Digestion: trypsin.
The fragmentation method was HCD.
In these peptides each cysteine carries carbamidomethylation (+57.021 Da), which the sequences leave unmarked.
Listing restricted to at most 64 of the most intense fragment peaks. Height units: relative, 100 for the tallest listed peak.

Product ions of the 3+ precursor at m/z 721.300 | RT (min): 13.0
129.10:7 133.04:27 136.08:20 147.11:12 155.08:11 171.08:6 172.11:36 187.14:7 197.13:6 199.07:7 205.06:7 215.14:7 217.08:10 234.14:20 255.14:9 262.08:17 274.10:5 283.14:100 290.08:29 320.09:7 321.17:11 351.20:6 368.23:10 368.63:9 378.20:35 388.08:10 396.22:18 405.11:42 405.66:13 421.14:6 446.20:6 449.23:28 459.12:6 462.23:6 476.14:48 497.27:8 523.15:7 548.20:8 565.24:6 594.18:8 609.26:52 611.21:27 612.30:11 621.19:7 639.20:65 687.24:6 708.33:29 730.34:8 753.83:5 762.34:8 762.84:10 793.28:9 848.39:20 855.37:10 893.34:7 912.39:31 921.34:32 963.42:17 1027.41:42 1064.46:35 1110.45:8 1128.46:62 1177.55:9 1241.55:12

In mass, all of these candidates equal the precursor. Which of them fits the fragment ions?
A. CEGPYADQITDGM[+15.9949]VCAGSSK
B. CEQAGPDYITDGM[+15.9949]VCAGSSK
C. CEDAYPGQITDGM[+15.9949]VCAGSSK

The answer is C. Match counts for b and y ions: 15 for A, 14 for B and 19 for C.

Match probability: 99%
Fragment annotation:
129.10 y1-H2O
133.04 a1
136.08 imm. Y
147.11 y1
155.08 internal PG
187.14 internal IT-CO
197.13 internal IT-H2O
199.07 internal TD-H2O
205.06 internal GM[+15.9949]
215.14 internal IT
217.08 internal TD
234.14 y2
262.08 a2
274.10 internal TDG
283.14 internal PGQ
290.08 b2
320.09 internal DGM[+15.9949]
321.17 y3
378.20 y4
396.22 internal PGQI
405.11 b3
421.14 internal TDGM[+15.9949]
446.20 internal YPGQ
449.23 y5
476.14 b4
497.27 internal PGQIT
609.26 y6
611.21 a5
612.30 internal PGQITD
621.19 b5-H2O
639.20 b5
708.33 y7
730.34 y15-CH4SO++
753.83 y15-NH3++
762.34 y15++
762.84 y15++ 13C
793.28 b7
848.39 y9-CH4SO
855.37 y8
893.34 a8
912.39 y9
921.34 b8
963.42 y10-CH4SO
1027.41 y10
1064.46 y11-CH4SO
1110.45 y11-H2O
1128.46 y11
1177.55 y12-CH4SO
1241.55 y12